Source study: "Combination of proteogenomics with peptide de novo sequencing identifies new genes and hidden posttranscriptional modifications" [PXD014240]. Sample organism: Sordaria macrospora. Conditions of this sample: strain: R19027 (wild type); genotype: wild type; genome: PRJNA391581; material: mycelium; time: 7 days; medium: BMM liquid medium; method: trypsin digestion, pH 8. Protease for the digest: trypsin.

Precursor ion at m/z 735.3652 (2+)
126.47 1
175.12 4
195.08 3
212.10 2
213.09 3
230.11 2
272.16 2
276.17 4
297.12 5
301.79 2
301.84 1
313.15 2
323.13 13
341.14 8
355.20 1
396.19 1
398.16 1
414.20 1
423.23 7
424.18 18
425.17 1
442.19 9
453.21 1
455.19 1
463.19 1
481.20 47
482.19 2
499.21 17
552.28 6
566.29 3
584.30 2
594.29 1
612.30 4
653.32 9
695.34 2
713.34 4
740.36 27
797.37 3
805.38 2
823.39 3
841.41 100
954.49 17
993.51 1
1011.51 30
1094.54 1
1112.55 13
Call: QTQTGITSTEFTR (99%)
PTMs: none
Formula: C61H100N18O24
Calculated mass: 1468.7158 Da
Precursor error: +0.0 ppm
Explained intensity: 70%
Backbone bonds with an ion: 11 of 12
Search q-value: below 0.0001
Protein match: cutinase (SMACR_04107, A0A8S8ZK85)
Position in protein: 31-43
Measured neutral mass: 1468.716 Da
Order taken from the database: Q1-T2
Fragment matches: {"841.41": "y7", "1011.51": "y9", "740.36": "y6", "499.21": "b5-NH3", "954.49": "y8", "1112.55": "y10", "442.19": "b4-NH3", "653.32": "y5", "341.14": "b3-NH3", "423.23": "y3", "552.28": "y4", "175.12": "y1", "713.34": "b7-NH3", "612.30": "b6-NH3", "276.17": "y2", "213.09": "b2-NH3", "823.39": "y7-H2O", "212.10": "b2-H2O", "230.11": "b2", "272.16": "int. TGI", "1094.54": "y10-H2O", "993.51": "y9-H2O"}